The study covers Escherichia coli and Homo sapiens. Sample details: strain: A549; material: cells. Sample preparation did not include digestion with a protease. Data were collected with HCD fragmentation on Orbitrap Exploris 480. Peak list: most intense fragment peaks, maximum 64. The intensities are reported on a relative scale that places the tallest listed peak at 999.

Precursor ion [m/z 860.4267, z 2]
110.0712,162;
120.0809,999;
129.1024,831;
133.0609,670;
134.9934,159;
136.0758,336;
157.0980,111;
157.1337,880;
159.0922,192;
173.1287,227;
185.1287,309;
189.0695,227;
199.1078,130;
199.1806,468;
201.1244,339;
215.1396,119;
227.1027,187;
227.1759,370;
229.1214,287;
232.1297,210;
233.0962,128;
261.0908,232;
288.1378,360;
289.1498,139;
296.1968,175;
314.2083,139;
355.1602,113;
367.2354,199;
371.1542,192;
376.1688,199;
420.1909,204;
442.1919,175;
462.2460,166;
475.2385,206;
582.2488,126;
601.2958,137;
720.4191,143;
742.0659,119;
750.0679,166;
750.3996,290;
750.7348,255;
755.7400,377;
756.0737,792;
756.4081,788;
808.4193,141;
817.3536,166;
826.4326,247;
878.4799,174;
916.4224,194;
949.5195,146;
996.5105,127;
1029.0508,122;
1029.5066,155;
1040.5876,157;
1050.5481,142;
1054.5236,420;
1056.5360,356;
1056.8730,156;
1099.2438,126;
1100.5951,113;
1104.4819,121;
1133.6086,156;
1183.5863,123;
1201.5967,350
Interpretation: IISAPSADAPMFVMGVN [99%]
Calculated mass: 1718.8372 Da | Mass error: +1.0 ppm | Cleavages seen: 9 of 16 | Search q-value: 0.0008 | Measured neutral mass: 1718.839 Da
Ion assignments: F immonium (120.0809) | y1 (133.0609) | a2 (199.1806) | b2 (227.1759) | y2 (232.1297) | int. VMG (288.1378) | y3 (289.1498) | b3-H2O (296.1968) | b3 (314.2083) | int. ADAP (355.1602) | b4-H2O (367.2354) | int. PSAD (371.1542) | int. PMF (376.1688) | y4 (420.1909) | int. PSADA (442.1919) | int. PMFV (475.2385) | b9-H2O (808.4193) | b9 (826.4326) | b11 (1054.5236) | b12-H2O (1183.5863) | b12 (1201.5967)